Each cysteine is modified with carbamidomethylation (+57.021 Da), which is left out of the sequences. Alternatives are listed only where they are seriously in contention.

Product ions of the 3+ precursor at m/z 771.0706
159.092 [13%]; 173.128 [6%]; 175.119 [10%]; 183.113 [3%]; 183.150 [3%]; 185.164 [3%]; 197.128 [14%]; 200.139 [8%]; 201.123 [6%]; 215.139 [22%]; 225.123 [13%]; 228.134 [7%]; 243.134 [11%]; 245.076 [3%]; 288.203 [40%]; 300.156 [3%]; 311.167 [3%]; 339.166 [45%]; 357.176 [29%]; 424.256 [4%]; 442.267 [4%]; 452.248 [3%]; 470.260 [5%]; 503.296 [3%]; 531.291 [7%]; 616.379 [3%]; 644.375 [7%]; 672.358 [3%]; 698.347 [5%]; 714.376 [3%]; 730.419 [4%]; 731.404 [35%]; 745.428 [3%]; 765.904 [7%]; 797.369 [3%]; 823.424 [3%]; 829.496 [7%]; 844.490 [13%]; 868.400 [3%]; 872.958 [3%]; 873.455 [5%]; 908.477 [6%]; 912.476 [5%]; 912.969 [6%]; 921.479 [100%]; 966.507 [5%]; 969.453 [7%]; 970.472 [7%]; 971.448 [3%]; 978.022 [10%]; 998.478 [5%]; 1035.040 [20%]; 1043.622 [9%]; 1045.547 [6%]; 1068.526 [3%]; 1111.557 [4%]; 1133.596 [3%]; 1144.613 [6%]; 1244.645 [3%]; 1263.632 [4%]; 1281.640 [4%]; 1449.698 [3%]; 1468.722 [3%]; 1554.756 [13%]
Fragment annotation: immonium W at 159.092 | int IS-CO at 173.128 | y1 at 175.119 | int IS-H2O at 183.113 | int PV at 197.128 | int LN-CO at 200.139 | int IS at 201.123 | a2 at 215.139 | b2-H2O at 225.123 | int LN at 228.134 | b2 at 243.134 | y2 at 288.203 | b3-H2O at 339.166 | b3 at 357.176 | int NLPV at 424.256 | a4 at 442.267 | b4-H2O at 452.248 | b4 at 470.260 | y4 at 531.291 | y5 at 644.375 | int PVDRTE at 698.347 | y6-NH3 at 714.376 | y6 at 731.404 | y13^2 at 765.904 | y14^2 at 823.424 | y7 at 844.490 | y15^2 at 872.958 | y15^2 13C at 873.455 | y16-H2O^2 at 912.476 | y16-NH3^2 at 912.969 | y16^2 at 921.479 | y17^2 at 978.022 | y18^2 at 1035.040 | y10 at 1144.613 | b12-H2O at 1263.632 | b12 at 1281.640 | b13-H2O at 1449.698
Top candidate: ELNLPVDRTEGGWISLQDLR
Estimated confidence: very high
Precursor mass error: -3.0 ppm
Matched intensity: 80%
From protein: DNA polymerase subunit gamma-1 (POLG, P54098)
Position in protein: 1007-1026
Observed mass: 2310.190 Da

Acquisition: Source species: Homo sapiens. Recorded for this sample: material: high-grade serous ovarian tumour tissue; clinical group: high-grade serous ovarian cancer. Proteolysis was carried out with trypsin. Fragmentation = HCD.